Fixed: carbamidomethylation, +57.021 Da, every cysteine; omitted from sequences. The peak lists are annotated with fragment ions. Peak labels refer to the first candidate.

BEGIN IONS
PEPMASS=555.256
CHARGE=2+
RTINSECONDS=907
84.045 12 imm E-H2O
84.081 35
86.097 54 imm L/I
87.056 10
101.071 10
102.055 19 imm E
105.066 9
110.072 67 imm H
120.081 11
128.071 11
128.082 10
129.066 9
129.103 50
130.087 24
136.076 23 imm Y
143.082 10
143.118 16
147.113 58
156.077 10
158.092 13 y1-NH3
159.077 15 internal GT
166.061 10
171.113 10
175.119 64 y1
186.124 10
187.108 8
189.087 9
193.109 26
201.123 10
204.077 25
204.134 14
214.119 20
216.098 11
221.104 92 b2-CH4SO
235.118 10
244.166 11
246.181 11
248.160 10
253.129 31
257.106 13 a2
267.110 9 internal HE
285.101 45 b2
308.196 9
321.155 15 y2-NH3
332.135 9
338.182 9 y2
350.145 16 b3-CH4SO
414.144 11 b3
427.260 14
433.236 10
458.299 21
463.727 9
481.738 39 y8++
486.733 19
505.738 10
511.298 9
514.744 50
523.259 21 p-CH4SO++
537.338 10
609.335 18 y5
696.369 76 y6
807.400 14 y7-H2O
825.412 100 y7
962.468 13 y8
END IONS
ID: M(ox)HESGTIYR
Reliability: almost certain
Alternative assignments: none close
Mods: oxidation on M1
Chemical formula: C46H72N14O16S
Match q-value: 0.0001
Source protein: Valine--tRNA ligase (glp-4, Q9U1Q4)
Protein positions: 245-253
Observed mass: 1108.497 Da

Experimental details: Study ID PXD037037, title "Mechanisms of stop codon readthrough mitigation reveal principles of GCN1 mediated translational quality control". Species in the dataset: Caenorhabditis elegans and Homo sapiens. Digestion protease: trypsin. Instrument = Q Exactive HF; fragmentation = HCD.